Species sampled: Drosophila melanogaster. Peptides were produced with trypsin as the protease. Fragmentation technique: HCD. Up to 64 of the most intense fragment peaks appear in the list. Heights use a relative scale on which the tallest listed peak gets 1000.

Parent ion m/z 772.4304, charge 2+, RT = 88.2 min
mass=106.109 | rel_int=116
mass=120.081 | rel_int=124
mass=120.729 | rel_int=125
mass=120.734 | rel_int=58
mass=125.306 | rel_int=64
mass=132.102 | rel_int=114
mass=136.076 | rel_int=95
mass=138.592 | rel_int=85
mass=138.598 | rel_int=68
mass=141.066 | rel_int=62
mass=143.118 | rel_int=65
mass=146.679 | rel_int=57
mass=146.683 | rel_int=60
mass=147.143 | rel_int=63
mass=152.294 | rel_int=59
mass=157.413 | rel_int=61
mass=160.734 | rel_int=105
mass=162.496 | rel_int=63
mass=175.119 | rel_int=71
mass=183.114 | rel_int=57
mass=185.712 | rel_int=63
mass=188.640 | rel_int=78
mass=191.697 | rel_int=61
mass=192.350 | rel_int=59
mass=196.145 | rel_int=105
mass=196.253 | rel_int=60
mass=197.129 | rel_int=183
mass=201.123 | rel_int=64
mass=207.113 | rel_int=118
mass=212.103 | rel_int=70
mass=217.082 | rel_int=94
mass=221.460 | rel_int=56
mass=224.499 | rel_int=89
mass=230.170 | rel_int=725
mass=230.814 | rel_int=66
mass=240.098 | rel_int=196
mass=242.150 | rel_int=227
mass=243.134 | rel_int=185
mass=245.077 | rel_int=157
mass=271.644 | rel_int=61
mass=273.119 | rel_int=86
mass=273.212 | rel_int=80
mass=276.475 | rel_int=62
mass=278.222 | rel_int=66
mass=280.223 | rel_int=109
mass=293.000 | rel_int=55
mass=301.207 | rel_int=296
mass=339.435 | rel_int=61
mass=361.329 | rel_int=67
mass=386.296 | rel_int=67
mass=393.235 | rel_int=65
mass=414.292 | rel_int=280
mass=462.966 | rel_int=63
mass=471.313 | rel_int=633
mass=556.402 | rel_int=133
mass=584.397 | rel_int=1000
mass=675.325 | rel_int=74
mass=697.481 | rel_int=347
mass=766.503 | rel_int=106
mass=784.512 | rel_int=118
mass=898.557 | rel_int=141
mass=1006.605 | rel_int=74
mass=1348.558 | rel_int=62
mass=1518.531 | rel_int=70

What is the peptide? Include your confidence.
[TMT6plex]-ALGLLSNAADEQL, almost certain, 99%

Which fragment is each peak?
132.102	y1+
301.207	b1+
414.292	b2+
471.313	b3+
584.397	b4+
697.481	b5+
784.512	b6+
898.557	b7+
242.150	y2-H2O+
243.134	y2-NH3+
766.503	b6-H2O+
273.212	a1+
386.296	a2+
556.402	a4+
183.114	internal LS-H2O
201.123	internal LS
217.082	internal DE-CO
245.077	internal DE
273.119	internal SNA
230.170	tag ion